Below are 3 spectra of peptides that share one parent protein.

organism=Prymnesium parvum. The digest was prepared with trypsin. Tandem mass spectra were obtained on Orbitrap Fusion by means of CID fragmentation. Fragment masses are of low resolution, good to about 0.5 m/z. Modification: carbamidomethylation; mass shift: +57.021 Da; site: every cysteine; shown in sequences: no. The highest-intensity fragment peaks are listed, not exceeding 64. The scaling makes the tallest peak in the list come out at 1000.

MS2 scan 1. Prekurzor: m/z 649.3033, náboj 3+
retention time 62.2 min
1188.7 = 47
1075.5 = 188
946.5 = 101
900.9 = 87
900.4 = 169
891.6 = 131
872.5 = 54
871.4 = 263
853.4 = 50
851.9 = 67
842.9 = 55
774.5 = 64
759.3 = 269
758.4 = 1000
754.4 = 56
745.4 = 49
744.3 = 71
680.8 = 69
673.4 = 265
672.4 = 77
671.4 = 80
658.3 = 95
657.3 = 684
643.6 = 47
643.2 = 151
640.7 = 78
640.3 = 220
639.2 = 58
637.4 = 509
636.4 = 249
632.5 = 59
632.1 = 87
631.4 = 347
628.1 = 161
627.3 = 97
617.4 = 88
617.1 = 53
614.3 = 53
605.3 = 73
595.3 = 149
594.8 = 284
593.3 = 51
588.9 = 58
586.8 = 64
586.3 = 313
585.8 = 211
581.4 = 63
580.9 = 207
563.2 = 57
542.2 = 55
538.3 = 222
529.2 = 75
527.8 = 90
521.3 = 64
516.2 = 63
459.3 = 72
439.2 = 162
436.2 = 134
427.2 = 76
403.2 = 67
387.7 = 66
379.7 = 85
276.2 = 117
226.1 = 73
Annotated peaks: y2 +EK 276.2 | y3 +Y 439.2 | y4 +M[Oxidation] 586.3 | y5 +A 657.3 | y6 +T 758.4 | y6 2+ 379.7 | y7 +L 871.4 | y7 2+ 436.2 | y11 2+ 637.4 | y13 2+ +TI 744.3 | y15 2+ +SQ 851.9 | b4 459.3 | b6 +TI 673.4 | b7 +T 774.5 | b7 2+ 387.7 | b9 +GD 946.5 | b10 +E 1075.5 | b10 2+ 538.3 | b11 +L 1188.7 | b11 2+ 594.8 | b13 2+ +TA 680.8 | b14 2+ +M[Oxidation] 754.4 | b16 2+ +YE 900.4 | y5-H2O 639.2 | y5-NH3 640.3 | y7-H2O 853.4 | y15-H2O 2+ 842.9 | b2-H2O 226.1 | b5-H2O 542.2 | b11-H2O 2+ 585.8 | b12-H2O 2+ 636.4 | b16-H2O 2+ 891.6 | y5 M+1 658.3 | y6 M+1 759.3 | y7 M+1 872.5
Matches:
- DKSQTITGDELTAM[Oxidation]YEK, 99%

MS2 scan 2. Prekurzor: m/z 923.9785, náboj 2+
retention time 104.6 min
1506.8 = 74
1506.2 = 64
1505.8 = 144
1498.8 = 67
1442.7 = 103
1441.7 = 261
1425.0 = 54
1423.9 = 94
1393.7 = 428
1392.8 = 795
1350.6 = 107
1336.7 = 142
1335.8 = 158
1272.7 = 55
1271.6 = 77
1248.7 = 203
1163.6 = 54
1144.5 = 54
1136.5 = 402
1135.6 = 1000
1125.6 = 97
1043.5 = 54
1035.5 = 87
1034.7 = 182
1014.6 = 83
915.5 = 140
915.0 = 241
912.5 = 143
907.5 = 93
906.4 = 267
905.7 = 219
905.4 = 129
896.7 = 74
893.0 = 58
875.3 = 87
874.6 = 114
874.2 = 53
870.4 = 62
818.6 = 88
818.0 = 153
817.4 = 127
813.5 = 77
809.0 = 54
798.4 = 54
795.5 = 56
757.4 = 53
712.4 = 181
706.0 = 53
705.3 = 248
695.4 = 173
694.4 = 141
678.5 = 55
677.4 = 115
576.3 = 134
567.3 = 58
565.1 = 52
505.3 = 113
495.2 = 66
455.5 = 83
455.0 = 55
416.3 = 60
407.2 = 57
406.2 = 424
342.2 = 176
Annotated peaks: y4 406.2 | y5 +V 505.3 | y6 +A 576.3 | y7 +E 705.3 | y9 +SI 905.4 | y10 +E 1034.7 | y11 +T 1135.6 | y12 +I 1248.7 | y13 +S 1335.8 | y14 +G 1392.8 | y15 +I 1505.8 | y16 2+ +Q 817.4 | y17 2+ +N 874.6 | b3 +VNQ 342.2 | b7 712.4 | b8 +T 813.5 | b12 1271.6 | b14 +AV 1441.7 | b15 +G 1498.8 | b5-NH3 495.2 | b7-H2O 694.4 | b7-NH3 695.4 | b8-H2O 795.5 | b11-NH3 1125.6 | precursor-H2O 2+ 915.0 | y4 M+1 407.2 | y10 M+1 1035.5 | y11 M+1 1136.5 | b12 M+1 1272.7 | y13 M+1 1336.7 | y14 M+1 1393.7 | b14 M+1 1442.7
Matches:
- VNQIGSITESIEAVGMAK, 99%

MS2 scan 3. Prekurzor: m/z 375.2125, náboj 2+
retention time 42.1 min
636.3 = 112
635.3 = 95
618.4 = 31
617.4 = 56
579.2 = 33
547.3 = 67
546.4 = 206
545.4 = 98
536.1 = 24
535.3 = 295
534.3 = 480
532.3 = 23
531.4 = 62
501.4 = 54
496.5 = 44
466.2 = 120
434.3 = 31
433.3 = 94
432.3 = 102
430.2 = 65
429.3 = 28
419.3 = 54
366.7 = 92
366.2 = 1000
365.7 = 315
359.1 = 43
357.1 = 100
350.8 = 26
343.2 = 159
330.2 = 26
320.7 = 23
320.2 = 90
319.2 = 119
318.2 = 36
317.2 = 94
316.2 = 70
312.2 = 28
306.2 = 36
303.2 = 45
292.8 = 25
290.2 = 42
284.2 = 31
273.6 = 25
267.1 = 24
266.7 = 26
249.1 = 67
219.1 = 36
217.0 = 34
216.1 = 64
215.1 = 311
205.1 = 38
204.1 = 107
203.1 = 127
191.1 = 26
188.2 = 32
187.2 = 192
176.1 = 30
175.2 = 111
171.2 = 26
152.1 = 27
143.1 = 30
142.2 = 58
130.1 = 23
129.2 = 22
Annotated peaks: y3 +LGK 317.2 | y4 +L 430.2 | y5 +A 501.4 | b2 +M[Oxidation]T 249.1 | b3 +A 320.2 | b4 +L 433.3 | b5 +L 546.4 | y1-H2O 129.2 | y1-NH3 130.1 | precursor-H2O 2+ 366.2 | b4 M+1 434.3 | b5 M+1 547.3
Matches:
- M[Oxidation]TALLGK, 95%

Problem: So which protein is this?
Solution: phosphopyruvate hydratase (AB1Y20_011702, A0AB34IJ96).

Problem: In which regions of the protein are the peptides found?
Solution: DKSQTITGDELTAMYEK (276-292), MTALLGK (317-323), VNQIGSITESIEAVGMAK (356-373).

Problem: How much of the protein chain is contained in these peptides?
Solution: 9% of the protein: 42 of 449 residues.